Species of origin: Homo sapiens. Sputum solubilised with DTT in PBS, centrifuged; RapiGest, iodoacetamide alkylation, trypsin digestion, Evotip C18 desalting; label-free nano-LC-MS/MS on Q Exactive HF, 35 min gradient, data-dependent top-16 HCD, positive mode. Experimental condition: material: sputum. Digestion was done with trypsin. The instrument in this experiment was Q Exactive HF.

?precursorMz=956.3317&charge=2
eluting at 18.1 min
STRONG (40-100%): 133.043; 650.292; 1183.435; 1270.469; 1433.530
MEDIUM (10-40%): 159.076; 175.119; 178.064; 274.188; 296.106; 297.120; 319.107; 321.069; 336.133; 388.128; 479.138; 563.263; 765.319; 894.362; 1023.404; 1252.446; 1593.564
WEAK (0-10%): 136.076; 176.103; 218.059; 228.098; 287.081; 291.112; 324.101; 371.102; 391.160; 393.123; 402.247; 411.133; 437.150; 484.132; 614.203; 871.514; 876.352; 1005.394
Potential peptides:
  TGC[+57.0215]C[+57.0215]YSC[+57.0215]EEDSC[+57.0215]Q[+0.9840]VR (confidence 98%)
PTMs: carbamidomethylation on C3, carbamidomethylation on C4, carbamidomethylation on C7, carbamidomethylation on C12 and deamidation on Q13; Formula: C71H110N22O32S4; Intensity explained: 83%; Observed mass: 1910.649 Da; Order taken from the database: T1-G2, C12-Q13
Interpreted peaks: 175.12 = y1, 274.19 = y2, 563.26 = y4, 650.29 = y5, 765.32 = y6, 894.36 = y7, 1023.40 = y8, 1183.44 = y9, 1270.47 = y10, 1433.53 = y11, 1593.56 = y12, 159.08 = b2, 319.11 = b3, 479.14 = b4, 876.35 = y7-18, 1005.39 = y8-18, 1252.45 = y10-18, 291.11 = a3, 218.06 = GC[+57.0215] internal, 296.11 = C[+57.0215]Y-28 internal, 321.07 = C[+57.0215]C[+57.0215] internal, 324.10 = C[+57.0215]Y internal, 393.12 = C[+57.0215]YS-18 internal, 411.13 = C[+57.0215]YS internal, 484.13 = C[+57.0215]C[+57.0215]Y internal, 133.04 = imm. C(cam), 136.08 = imm. Y